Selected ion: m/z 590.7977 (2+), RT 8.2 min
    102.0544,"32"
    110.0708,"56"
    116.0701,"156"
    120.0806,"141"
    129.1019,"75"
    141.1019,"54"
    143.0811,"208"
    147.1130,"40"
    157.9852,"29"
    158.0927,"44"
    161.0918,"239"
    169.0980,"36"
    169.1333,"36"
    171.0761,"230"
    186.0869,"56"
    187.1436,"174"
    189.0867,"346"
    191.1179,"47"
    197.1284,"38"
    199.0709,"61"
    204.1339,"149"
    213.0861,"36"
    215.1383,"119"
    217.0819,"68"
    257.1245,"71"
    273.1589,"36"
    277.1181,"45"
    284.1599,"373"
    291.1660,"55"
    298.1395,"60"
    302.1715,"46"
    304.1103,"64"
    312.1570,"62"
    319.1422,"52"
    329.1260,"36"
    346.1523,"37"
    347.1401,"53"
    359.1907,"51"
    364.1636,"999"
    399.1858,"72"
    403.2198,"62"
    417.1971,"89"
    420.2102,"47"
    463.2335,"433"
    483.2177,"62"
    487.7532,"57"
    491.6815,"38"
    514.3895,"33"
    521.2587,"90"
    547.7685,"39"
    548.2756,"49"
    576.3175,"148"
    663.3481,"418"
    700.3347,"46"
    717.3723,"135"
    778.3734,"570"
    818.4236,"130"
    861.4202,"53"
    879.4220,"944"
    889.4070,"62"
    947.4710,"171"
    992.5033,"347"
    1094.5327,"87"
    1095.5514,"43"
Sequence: STLSLSEVC[+57.0215]GK
Estimated confidence: 99%
Alternatives: none
Mods: carbamidomethylation on C9
Molecular formula: C48H85N13O19S
Monoisotopic mass: 1179.5805 Da
Precursor mass error: +0.3 ppm
Intensity explained: 57%
Backbone bonds with an ion: 6 of 10
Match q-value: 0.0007
Neutral mass: 1179.581 Da
Fragment assignments:
  147.1130 y1
  204.1339 y2
  364.1636 y3
  463.2335 y4
  879.4220 y8
  992.5033 y9
  189.0867 b2
  302.1715 b3
  129.1019 y1-H2O
  346.1523 y3-H2O
  347.1401 y3-NH3
  861.4202 y8-H2O
  487.7532 y9-H2O^2+
  171.0761 b2-H2O
  284.1599 b3-H2O
  161.0918 a2
  187.1436 int TL-CO
  197.1284 int TL-H2O
  199.0709 int SE-H2O
  215.1383 int TL
  217.0819 int SE
  417.1971 int SLSE
  102.0544 immonium E

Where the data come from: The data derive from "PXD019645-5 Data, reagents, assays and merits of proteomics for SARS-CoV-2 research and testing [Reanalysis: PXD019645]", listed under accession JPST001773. Enzyme: trypsin. Run on Orbitrap Fusion Lumos.